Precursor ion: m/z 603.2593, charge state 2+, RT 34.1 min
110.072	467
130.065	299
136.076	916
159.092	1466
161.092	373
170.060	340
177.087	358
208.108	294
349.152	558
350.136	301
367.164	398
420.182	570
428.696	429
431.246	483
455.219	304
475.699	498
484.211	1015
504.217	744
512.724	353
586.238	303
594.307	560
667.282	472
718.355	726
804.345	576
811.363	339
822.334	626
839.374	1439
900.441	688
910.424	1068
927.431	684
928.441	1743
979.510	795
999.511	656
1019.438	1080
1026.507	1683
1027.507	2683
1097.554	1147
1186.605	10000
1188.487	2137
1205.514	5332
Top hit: WSQHYHQGY, probability 99%
Mods: none
Molecular formula: C56H68N16O15
Monoisotopic mass: 1204.5050 Da
Error: -0.8 ppm
Backbone bonds with an ion: 7 of 8
Stretches of unproven order: S2-Q3
Labelled peaks: {"110.072": "immonium H", "136.076": "immonium Y", "159.092": "immonium W", "349.152": "y3-H2O+", "350.136": "y3-NH3+", "367.164": "y3+", "420.182": "b6++", "475.699": "b7-NH3++", "484.211": "b7++", "504.217": "y4+", "512.724": "b8++", "667.282": "y5+", "804.345": "y6+", "811.363": "a6+", "822.334": "b6-NH3+", "839.374": "b6+", "1019.438": "y8+", "1205.514": "precursor+"}

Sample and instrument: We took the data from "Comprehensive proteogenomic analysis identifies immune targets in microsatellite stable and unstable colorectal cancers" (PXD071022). This sample is of Homo sapiens origin. Sample conditions: material: primary tumor tissue (large intestine); clinical group: mucinous adenocarcinoma; extract: HLA class I peptides (W6/32 immunoprecipitation). The analysis was done without digesting the sample with a protease. The instrument was Orbitrap Ascend.